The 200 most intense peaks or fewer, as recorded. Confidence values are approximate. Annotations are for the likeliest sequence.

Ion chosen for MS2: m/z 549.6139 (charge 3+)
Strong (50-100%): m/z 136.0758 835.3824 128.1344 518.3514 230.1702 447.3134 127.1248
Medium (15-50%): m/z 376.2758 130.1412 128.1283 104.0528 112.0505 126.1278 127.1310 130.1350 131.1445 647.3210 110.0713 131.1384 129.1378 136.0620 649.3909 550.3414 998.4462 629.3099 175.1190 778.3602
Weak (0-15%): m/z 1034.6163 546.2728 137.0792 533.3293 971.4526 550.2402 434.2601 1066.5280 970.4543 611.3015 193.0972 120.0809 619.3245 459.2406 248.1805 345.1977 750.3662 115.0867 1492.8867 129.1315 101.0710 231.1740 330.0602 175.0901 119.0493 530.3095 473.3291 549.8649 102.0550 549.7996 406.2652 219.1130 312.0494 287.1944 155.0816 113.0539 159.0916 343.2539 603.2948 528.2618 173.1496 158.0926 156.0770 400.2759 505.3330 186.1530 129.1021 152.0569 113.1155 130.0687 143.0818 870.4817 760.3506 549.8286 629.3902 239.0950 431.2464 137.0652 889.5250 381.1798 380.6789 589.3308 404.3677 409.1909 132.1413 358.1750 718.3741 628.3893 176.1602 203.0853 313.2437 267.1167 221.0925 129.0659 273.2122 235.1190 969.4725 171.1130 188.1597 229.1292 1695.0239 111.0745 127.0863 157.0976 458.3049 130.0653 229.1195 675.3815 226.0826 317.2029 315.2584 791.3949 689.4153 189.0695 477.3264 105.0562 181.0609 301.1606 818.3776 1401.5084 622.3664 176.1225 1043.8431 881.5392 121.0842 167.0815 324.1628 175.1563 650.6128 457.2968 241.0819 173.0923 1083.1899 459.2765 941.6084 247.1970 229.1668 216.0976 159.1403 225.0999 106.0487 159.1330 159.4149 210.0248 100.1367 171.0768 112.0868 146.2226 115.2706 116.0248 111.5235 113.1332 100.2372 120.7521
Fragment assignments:
376.2758: y1 +K[TMT6plex]
447.3134: y2 +A
518.3514: y3 +A
649.3909: y4 +M
345.1977: b1 +[TMT6plex]-D
459.2406: b2 +N
546.2728: b3 +S
647.3210: b4 +T
778.3602: b5 +M
835.3824: b6 +G
998.4462: b7 +Y
528.2618: b3-H2O
629.3099: b4-H2O
760.3506: b5-H2O
317.2029: a1
431.2464: a2
619.3245: a4
750.3662: a5
970.4543: a7
115.0867: int(AA-CO)
143.0818: int(AA)
175.0901: int(MA-CO)
189.0695: int(MG)
193.0972: int(GY-CO)
203.0853: int(MA)
221.0925: int(GY)
104.0528: immonium M
136.0758: immonium Y
230.1702: tag ion
126.1278: reporter ion
127.1248: reporter ion
127.1310: reporter ion
128.1283: reporter ion
128.1344: reporter ion
129.1315: reporter ion
129.1378: reporter ion
130.1350: reporter ion
130.1412: reporter ion
131.1384: reporter ion
131.1445: reporter ion
105.0562: immonium M isotope
132.1413: reporter ion isotope
137.0792: immonium Y isotope
231.1740: tag ion isotope
Assignment: [TMT6plex]-DNSTMGYMAAK[TMT6plex]
Conf.: 0.99
Modifications: a TMT 6/10/11-plex tag on the N-terminus and a TMT 6/10/11-plex tag on K11; Chemical formula: C64[13C]8H117N15[15N]2O22S2; Calculated monoisotopic mass: 1645.8210 Da; Precursor error: -0.7 ppm; Share of listed intensity explained: 73%; Bonds covered: 10 of 10; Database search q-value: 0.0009; Organism: Homo sapiens; Precursor neutral mass: 1645.820 Da; Order not fixed by the main ion series: none

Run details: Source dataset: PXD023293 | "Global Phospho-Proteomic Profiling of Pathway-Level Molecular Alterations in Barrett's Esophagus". The material is from Homo sapiens. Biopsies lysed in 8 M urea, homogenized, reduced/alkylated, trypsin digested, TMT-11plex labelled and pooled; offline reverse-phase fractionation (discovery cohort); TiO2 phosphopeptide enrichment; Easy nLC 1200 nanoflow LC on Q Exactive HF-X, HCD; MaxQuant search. Sample conditions: material: esophageal biopsy; multiplexed: Barrett's esophagus, paired adjacent normal and non-Barrett's control biopsies. The proteins had been digested by trypsin. Source instrument: Q Exactive HF-X. Note that fragments of known charge are reported as if singly charged.